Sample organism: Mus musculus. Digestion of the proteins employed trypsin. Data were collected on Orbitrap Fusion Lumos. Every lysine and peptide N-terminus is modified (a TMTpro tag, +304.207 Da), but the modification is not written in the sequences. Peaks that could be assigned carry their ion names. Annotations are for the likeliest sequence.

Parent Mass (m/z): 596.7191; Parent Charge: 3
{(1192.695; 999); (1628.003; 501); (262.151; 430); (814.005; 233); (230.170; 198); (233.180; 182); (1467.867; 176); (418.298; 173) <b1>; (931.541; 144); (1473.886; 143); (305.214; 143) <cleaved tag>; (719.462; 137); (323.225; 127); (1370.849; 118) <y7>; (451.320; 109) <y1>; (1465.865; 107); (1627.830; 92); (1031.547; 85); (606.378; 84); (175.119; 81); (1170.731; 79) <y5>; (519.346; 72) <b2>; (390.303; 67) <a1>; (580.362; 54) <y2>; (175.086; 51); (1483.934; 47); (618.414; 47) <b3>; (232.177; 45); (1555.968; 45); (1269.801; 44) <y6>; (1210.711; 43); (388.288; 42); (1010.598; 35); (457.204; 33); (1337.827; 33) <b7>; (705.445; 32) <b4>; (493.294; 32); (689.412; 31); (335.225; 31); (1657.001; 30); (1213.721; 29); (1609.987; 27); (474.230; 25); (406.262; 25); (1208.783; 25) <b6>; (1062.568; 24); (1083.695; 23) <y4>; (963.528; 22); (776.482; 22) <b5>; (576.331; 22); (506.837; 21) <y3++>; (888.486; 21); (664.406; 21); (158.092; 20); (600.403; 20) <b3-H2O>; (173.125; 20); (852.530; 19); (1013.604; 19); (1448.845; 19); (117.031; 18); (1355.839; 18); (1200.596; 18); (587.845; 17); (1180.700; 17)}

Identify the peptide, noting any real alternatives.
ITVSAKEK [confident, 99%]